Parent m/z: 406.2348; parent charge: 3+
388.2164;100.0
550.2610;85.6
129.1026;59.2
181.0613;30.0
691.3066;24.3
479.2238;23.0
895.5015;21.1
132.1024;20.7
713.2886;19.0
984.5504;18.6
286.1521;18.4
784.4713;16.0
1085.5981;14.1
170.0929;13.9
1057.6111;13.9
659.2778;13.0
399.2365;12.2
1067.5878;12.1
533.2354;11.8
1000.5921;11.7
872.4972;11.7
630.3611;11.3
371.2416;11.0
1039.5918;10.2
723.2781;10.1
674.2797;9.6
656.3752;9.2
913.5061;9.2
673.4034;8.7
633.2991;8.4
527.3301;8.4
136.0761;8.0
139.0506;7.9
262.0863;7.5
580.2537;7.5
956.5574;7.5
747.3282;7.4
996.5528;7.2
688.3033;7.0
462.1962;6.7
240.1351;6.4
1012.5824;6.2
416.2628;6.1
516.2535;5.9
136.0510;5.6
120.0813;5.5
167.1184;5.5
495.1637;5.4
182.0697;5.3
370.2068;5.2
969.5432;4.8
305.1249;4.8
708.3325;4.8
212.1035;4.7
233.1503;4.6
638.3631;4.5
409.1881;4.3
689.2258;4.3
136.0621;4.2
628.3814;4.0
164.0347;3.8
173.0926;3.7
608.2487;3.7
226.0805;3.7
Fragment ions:
  132.1024 y1 +L
  233.1503 y2 +T
  286.1521 b2 +RE
  399.2365 b3 +L
  527.3301 b4 +K
  656.3752 b5 +E
  784.4713 b6 +K
  913.5061 b7 +E
  984.5504 b8 +A
  1085.5981 b9 +T
  638.3631 b5-H2O
  895.5015 b7-H2O
  1067.5878 b9-H2O
  371.2416 a3
  628.3814 a5
  956.5574 a8
Proposed peptide: RELKEKEATL [almost certain, 99%]
PTMs: none | From protein: Serine/threonine-protein phosphatase 6 regulatory ankyrin repeat subunit B (ANKRD44, Q8N8A2) | Position in protein: 504-513 | Organism: Homo sapiens | Measured neutral mass: 1215.683 Da | Residues whose order the peaks leave open: R1-E2

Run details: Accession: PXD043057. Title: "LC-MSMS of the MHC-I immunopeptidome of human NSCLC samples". The sample analysed here came from Homo sapiens. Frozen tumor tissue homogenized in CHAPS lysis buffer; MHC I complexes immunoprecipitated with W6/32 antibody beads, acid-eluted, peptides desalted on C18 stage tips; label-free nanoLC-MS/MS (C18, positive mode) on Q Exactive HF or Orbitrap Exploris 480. Conditions of this sample: material: lung tumor tissue; clinical group: non-small cell lung carcinoma; extract: MHC class I immunoprecipitation (W6/32), eluted peptides. The peptides were measured without protease digestion.